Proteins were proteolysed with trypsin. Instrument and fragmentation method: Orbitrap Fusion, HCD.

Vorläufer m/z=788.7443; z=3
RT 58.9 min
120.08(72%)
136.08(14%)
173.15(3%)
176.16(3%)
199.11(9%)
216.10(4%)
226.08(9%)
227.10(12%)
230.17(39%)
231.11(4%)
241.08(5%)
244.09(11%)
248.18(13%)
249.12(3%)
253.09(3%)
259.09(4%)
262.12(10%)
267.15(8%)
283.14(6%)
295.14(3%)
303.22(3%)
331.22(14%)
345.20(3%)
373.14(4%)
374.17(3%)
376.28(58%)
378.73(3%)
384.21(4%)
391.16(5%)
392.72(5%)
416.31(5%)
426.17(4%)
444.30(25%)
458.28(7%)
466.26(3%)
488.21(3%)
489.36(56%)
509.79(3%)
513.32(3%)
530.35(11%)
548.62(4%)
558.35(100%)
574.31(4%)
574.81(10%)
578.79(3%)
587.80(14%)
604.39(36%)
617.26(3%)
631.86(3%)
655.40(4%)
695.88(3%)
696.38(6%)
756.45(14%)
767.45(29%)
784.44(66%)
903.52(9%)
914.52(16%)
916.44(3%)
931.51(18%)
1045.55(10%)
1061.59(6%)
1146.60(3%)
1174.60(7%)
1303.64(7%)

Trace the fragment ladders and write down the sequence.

A neutral mass of 2363.211 Da follows from the precursor at m/z 788.7443 with charge 3+.

y ions read from the C-terminal end; the starting point is water plus a proton (19.018):
y1 376.28: +357.26 = K(+229.16)
y2 489.36: +113.08 = L/I
y3 604.39: +115.03 = D
y4 767.45: +163.06 = Y
y5 914.52: +147.07 = F
y6 1061.59: +147.07 = F
Last y ion to whole peptide (MH+): 1302.63 = a gap (residues unknown)

b series, read from the N-terminus, starting from a proton (1.007):
b1 331.22: +330.21 = T with the terminal +229.16
b2 444.30: +113.08 = L/I
b3 558.35: +114.05 = N
b4 655.40: +97.05 = P
b5 784.44: +129.04 = E
b6 931.51: +147.07 = F
b7 1045.55: +114.04 = N
b8 1174.60: +129.05 = E
b9 1303.64: +129.04 = E

[TMT6plex]-TLNPEFNEEFFYDIK[TMT6plex] is the matched peptide, and its calculated mass is 2363.209 Da. Telling L from I takes more than these masses.

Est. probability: 99%
Fragment annotation: 558.35: b3, 120.08: imm F, 784.44: b5, 376.28: y1, 489.36: y2, 230.17: cleaved tag, 604.39: y3, 767.45: y4, 444.30: b2, 931.51: b6, 914.52: y5, 136.08: imm Y, 756.45: a5, 331.22: b1, 227.10: PE internal, 530.35: a3, 244.09: NE internal, 1045.55: b7, 262.12: FN internal, 226.08: NE-H2O internal, 199.11: PE-CO internal, 903.52: a6, 267.15: FF-CO internal, 1303.64: b9, 1174.60: b8, 1061.59: y6, 416.31: a2, 241.08: EE-H2O internal, 391.16: EFN internal, 373.14: NEE internal, 259.09: EE internal, 426.17: FYD internal, 655.40: b4, 216.10: NE-CO internal, 617.26: PEFNE internal, 488.21: NPEF internal, 1146.60: a8, 374.17: PEF internal, 295.14: FF internal, 303.22: a1